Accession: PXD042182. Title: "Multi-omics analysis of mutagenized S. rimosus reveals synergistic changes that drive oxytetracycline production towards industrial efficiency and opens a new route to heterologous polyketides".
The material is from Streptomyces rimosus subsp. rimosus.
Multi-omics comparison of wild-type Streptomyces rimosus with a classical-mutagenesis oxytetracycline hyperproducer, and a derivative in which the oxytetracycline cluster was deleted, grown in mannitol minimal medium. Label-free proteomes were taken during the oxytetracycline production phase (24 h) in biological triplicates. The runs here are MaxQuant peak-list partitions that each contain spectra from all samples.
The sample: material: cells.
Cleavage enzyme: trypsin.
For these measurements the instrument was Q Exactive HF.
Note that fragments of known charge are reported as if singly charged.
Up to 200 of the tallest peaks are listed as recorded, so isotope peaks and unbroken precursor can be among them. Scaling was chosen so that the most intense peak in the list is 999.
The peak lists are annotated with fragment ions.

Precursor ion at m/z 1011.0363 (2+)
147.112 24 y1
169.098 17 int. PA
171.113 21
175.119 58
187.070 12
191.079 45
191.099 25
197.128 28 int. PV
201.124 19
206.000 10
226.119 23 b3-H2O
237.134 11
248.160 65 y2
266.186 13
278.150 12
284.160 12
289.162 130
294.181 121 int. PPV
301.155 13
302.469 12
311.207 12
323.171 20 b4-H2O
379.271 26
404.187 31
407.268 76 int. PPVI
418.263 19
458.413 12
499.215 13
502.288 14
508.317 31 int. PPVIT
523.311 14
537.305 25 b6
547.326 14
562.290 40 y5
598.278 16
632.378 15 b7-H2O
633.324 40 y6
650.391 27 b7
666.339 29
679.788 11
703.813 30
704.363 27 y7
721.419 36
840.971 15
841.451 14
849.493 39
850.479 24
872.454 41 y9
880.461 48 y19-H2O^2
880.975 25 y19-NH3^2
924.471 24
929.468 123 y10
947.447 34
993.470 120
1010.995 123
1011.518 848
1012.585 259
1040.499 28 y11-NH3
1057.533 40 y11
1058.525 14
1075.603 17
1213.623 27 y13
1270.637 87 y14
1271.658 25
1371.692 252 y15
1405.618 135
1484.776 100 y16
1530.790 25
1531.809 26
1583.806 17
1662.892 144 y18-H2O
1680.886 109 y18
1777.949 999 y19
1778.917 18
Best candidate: AATPPVITGGVQGPAAAAQDTK
Conf.: 99%
Formula: C87H145N25O30
Explained intensity: 52%
Bond coverage: 14 of 21
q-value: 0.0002
Protein: Transcriptional regulator YwtF (ywtF5, A0ABY3Z523)
Location: 74-95
Neutral mass: 2020.058 Da
Stretches of unproven order: A1-T3, P5-V6, G10-V11, P14-A15, A18-D20